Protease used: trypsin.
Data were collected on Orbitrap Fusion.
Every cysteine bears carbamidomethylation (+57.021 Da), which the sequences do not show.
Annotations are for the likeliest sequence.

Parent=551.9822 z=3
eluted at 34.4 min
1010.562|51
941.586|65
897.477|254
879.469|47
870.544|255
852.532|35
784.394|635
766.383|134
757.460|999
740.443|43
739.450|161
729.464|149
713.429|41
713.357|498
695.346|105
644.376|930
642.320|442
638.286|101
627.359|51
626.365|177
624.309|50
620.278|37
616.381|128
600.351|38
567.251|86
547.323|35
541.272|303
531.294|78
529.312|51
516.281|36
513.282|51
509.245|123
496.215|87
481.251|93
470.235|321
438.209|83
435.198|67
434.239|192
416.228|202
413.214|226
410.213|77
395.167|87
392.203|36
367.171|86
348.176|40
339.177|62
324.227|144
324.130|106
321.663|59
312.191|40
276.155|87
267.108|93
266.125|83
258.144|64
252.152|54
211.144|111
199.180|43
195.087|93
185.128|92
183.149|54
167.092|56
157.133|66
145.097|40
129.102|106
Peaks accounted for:
m/z 276.16: y2 +EK
m/z 413.21: y3 +H
m/z 470.24: y4 +G
m/z 541.27: y5 +A
m/z 642.32: y6 +T
m/z 321.66: y6^2
m/z 713.36: y7 +A
m/z 784.39: y8 +A
m/z 897.48: y9 +L
m/z 1010.56: y10 +I
m/z 434.24: b4
m/z 531.29: b5 +P
m/z 644.38: b6 +L
m/z 757.46: b7 +I
m/z 870.54: b8 +L
m/z 941.59: b9 +A
m/z 129.10: y1-H2O
m/z 258.14: y2-H2O
m/z 624.31: y6-H2O
m/z 695.35: y7-H2O
m/z 348.18: y7-H2O^2
m/z 766.38: y8-H2O
m/z 879.47: y9-H2O
m/z 416.23: b4-H2O
m/z 513.28: b5-H2O
m/z 626.37: b6-H2O
m/z 739.45: b7-H2O
m/z 852.53: b8-H2O
m/z 616.38: a6
m/z 729.46: a7
m/z 157.13: LA-CO internal
m/z 167.09: GH-CO internal
m/z 183.15: PL-CO internal
m/z 185.13: LA internal
m/z 195.09: GH internal
m/z 211.14: PL internal
m/z 266.13: AGH internal
m/z 267.11: HE internal
m/z 312.19: TPL internal
m/z 324.13: GHE internal
m/z 324.23: PLI internal
m/z 367.17: TAGH internal
m/z 395.17: AGHE internal
First choice: KGFTPLILAATAGHEK
Confidence: very strong, 99%
PTMs: none
Molecular formula: C76H124N20O21
Monoisotopic mass: 1652.9250 Da
Error: -0.1 ppm
Bonds covered: 11 of 15
Observed mass: 1652.925 Da
Stretches of unproven order: K1-T4, E15-K16